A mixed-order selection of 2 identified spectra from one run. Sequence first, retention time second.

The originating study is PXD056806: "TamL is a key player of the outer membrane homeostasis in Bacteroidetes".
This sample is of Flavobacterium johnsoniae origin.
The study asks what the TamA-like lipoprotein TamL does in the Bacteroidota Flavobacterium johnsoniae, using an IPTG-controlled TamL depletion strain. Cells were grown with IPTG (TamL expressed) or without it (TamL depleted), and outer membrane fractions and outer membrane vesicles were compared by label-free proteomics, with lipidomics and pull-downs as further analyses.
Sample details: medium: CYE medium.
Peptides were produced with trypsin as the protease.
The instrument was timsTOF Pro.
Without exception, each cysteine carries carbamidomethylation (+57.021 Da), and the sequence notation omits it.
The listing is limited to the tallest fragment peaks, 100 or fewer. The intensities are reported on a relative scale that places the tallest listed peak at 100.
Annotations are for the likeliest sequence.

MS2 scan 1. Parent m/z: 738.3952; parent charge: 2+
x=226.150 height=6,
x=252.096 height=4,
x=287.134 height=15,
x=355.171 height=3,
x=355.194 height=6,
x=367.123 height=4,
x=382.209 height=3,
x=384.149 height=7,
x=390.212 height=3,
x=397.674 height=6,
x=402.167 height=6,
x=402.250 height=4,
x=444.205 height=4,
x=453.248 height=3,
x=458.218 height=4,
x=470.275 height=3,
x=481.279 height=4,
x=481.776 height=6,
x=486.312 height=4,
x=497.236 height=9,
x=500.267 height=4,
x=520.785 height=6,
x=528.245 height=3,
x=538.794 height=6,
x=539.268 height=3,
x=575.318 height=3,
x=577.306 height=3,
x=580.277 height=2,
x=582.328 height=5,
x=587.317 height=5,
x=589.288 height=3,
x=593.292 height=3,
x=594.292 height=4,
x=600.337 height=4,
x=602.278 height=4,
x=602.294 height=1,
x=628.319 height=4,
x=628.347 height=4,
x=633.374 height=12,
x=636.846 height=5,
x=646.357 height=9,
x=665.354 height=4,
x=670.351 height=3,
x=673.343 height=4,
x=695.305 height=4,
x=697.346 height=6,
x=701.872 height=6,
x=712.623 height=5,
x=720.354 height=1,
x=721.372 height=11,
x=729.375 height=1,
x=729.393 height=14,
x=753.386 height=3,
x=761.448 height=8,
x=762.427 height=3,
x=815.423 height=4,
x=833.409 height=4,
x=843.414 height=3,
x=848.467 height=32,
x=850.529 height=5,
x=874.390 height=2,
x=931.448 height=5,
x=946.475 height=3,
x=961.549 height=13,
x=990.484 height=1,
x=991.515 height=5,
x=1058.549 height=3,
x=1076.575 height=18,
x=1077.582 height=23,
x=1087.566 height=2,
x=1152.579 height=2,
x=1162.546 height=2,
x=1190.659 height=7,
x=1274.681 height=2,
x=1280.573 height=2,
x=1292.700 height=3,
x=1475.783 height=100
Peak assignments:
486.312 y4
633.374 y5
848.467 y7
961.549 y8
481.279 y8 2+
1076.575 y9
538.794 y9 2+
287.134 b3
628.319 b6
843.414 b8
990.484 b9
665.354 b12 2+
1058.549 y9-H2O
636.846 y11-H2O 2+
382.209 b4-H2O
497.236 b5-H2O
697.346 b7-H2O
600.337 a6
815.423 a8
729.393 parent-H2O 2+
1475.783 parent
390.212 internal-FNK
1077.582 y9 isotope
First choice: GQTIDLSQFNKPK, probability 99%
tR = 45.4 min

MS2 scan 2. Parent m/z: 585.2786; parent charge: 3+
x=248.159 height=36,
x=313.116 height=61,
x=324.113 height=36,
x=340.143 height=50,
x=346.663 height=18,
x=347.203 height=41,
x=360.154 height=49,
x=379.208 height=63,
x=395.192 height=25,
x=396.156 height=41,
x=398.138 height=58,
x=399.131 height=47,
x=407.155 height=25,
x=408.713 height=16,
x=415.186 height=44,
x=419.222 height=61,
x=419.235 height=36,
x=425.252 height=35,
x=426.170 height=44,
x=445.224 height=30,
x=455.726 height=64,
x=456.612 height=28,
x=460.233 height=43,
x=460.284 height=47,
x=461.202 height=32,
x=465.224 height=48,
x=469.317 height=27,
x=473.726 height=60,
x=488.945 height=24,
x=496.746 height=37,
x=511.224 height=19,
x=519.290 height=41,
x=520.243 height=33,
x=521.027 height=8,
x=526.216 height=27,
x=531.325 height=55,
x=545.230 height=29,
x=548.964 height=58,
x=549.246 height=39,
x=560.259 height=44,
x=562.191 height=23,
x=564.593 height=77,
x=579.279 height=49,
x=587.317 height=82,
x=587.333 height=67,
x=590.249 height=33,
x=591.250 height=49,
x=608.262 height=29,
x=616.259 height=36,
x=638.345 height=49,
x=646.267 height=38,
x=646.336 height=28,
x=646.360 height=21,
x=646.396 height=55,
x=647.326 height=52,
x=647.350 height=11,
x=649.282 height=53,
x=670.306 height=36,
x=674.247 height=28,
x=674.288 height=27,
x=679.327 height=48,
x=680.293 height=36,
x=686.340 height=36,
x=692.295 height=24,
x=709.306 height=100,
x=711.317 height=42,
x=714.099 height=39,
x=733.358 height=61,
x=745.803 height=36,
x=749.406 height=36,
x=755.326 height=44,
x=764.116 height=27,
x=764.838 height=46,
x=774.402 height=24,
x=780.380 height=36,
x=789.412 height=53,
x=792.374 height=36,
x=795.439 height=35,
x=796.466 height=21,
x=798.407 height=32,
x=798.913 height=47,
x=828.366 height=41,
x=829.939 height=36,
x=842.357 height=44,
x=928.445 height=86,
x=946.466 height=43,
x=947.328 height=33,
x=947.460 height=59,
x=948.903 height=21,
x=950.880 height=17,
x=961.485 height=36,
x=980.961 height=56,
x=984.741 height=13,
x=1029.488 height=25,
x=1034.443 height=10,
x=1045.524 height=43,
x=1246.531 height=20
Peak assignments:
347.203 y3
460.284 y4
531.325 y5
646.360 y6
774.402 y7
946.466 y9
473.726 y9 2+
1045.524 y10
647.326 y12 2+
608.262 b5
709.306 b6
928.445 y9-H2O
465.224 y9-NH3 2+
590.249 b5-H2O
579.279 parent-H2O 3+
First choice: ETTEFTVN(+0.98)GQDALATR, probability 98%
tR = 46.3 min